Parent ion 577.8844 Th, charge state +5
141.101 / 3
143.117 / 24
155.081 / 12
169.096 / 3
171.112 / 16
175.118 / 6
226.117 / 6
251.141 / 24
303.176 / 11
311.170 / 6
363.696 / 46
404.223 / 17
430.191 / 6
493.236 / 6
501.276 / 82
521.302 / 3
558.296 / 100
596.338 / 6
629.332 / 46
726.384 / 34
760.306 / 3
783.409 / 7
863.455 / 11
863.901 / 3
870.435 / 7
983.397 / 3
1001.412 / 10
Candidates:
1. GLTGPIGPP[+15.9949]GPAGAP[+15.9949]GDKGESGP[+15.9949]SGPAGPTGAR - 0.30
Precursor neutral mass: 2884.386 Da
Matched peaks: PA-CO internal at 141.101 | a2 at 143.117 | GP internal at 155.081 | PA internal at 169.096 | b2 at 171.112 | y1 at 175.118 | GPA internal at 226.117 | y5²⁺ at 251.141 | y3 at 303.176 | b4-H2O at 311.170 | y8²⁺ at 363.696 | y4 at 404.223 | DKGE internal at 430.191 | PP[+15.9949]GPAG internal at 493.236 | y5 at 501.276 | b6-H2O at 521.302 | y6 at 558.296 | b7 at 596.338 | y7 at 629.332 | y8 at 726.384 | y9 at 783.409 | b10 at 863.455 | y19²⁺ at 863.901 | y10 at 870.435

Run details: Paleoproteomic study of ancient dental calculus from 40 individuals at archaeological sites across the interior Tibetan Plateau, spanning the late Neolithic to the Imperial period, to trace the onset of dairy consumption. Individuals were grouped by whether they came from arable or non-arable (high-altitude steppe) regions. Extraction blanks and ancient sheep bone positive controls were processed with each of five extraction batches. Experimental condition: extract: SP3 protein extraction, tryptic peptides. Digest: trypsin. The peptides were measured on Q Exactive.